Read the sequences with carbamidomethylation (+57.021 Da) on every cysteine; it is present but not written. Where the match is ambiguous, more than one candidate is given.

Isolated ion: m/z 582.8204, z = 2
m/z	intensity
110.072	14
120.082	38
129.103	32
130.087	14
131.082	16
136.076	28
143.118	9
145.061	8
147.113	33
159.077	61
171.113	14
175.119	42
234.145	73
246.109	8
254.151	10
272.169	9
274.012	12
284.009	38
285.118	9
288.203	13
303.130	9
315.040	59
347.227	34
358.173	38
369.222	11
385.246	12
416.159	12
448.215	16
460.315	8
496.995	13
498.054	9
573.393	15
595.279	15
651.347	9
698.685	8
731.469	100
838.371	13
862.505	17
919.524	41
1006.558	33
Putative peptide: TGSGMGTLLLSK
Reliability: 50%
Other candidates: TGSGMGTLLISK (50%)
Measured neutral mass: 1163.626 Da
Fragment assignments, taking the likeliest candidate: 129.103 (y(1)-H2O), 130.087 (y(1)-NH3), 131.082 (a(2)), 145.061 (GS internal), 147.113 (y(1)), 159.077 (b(2)), 234.145 (y(2)), 246.109 (b(3)), 285.118 (b(4)-H2O), 303.130 (b(4)), 347.227 (y(3)), 385.246 (GTLL internal), 416.159 (b(5)-H2O), 460.315 (y(4)), 573.393 (y(5)), 731.469 (y(7)), 862.505 (y(8)), 919.524 (y(9)), 1006.558 (y(10))

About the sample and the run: The sample was obtained from Homo sapiens. Dissociation method: HCD.